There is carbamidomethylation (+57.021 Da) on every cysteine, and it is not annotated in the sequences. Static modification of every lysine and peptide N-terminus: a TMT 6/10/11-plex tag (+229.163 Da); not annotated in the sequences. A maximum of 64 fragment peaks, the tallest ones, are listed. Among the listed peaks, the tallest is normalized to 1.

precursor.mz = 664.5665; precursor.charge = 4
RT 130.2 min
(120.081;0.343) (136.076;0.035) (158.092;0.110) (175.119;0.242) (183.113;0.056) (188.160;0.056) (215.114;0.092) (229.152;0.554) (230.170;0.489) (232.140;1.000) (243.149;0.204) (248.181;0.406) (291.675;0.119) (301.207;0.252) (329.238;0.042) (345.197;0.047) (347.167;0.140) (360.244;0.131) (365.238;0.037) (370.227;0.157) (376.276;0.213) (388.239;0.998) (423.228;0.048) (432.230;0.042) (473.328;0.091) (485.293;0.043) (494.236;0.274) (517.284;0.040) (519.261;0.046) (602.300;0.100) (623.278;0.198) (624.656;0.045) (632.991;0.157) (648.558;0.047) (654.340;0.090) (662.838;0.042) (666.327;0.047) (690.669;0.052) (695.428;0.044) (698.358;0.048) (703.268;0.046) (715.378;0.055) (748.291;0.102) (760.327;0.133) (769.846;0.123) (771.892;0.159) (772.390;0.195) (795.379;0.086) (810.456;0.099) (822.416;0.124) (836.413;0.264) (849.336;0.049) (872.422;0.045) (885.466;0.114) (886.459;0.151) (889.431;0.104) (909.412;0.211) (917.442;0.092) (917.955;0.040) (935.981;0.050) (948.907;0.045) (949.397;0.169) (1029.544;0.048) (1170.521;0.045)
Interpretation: ASPPLDQDDRAFEVM[+15.9949]DEFDGR
Estimated confidence: fairly high, 90%
Runners-up: n/a
Elemental formula: C110[13C]4H172N29[15N]O41S; Theoretical neutral mass: 2654.2122 Da; Share of listed intensity explained: 55%; Bond coverage: 14 of 20; Protein match: Tight junction protein 2 (TJP2, Q9UDY2); Residues: 129-149; Neutral mass: 2654.237 Da; Order taken from the database: P4-L5, Q7-R10, V14-D16
Matched peaks: 120.081 (imm F), 158.092 (y1-NH3), 175.119 (y1), 215.114 (y2-NH3), 230.170 (intact tag), 232.140 (y2), 301.207 (b1), 347.167 (y3), 360.244 (a2), 370.227 (b2-H2O), 388.239 (b2), 485.293 (b3), 494.236 (y4), 623.278 (y5), 648.558 (precursor-CH4SO⁴⁺), 662.838 (b10²⁺), 695.428 (b5), 698.358 (b11²⁺), 771.892 (b12²⁺), 772.390 (b12²⁺ 13C), 810.456 (b6), 836.413 (b13²⁺)

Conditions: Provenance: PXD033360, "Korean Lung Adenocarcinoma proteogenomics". The sample was obtained from Homo sapiens. Recorded for this sample: material: lung tissue; clinical group: never-smoker lung adenocarcinoma without EGFR or ALK alteration; extract: tryptic peptides, high-pH reversed-phase fraction, global proteome; fraction: 7. Digestion enzyme: trypsin. MS/MS on Q Exactive, fragmentation by HCD.